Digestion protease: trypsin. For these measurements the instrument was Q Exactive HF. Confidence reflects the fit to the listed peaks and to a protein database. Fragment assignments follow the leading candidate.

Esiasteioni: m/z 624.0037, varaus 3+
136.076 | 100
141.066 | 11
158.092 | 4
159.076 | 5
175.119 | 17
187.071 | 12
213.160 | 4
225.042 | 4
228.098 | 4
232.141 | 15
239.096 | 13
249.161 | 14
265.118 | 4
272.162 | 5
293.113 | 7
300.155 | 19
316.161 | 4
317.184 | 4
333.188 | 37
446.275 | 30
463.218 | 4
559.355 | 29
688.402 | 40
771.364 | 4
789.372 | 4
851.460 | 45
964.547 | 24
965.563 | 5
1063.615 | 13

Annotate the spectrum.
y1 +R = 175.119, y2 +G = 232.141, y3 +T = 333.188, y4 +L = 446.275, y5 +L = 559.355, y6 +E = 688.402, y7 +Y = 851.460, y8 +L = 964.547, y9 +V = 1063.615, b2 +AD = 187.071, b3 +L = 300.155, b4 +Y = 463.218, y1-NH3 = 158.092, y3-NH3 = 316.161, b8-H2O = 789.372, a2 = 159.076, a3 = 272.162, internal VL = 213.160, internal YE-CO = 265.118, internal YE = 293.113, imm. Y = 136.076

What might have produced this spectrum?
ADLYSTGVVLYELLTGR (prob. 99%)

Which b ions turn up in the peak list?
b2, b3 and b4.

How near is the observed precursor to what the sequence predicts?
Using the theoretical m/z of 624.0034, one obtains an error of +0.5 ppm.

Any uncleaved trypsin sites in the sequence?
It has none.